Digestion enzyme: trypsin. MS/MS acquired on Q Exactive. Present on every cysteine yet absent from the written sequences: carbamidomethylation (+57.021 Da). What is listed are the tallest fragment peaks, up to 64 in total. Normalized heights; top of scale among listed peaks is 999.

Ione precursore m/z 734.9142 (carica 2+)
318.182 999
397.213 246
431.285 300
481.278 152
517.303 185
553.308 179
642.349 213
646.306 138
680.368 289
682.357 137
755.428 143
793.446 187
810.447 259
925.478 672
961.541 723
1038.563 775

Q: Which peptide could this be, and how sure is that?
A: GLFIIDKEGVIQH
Estimated probability: 0.99

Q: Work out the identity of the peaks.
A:
318.182,b3
397.213,y3
553.308,y5
682.357,y6
810.447,y7
925.478,y8
1038.563,y9

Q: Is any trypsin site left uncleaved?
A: Missed sites: 1, after K7.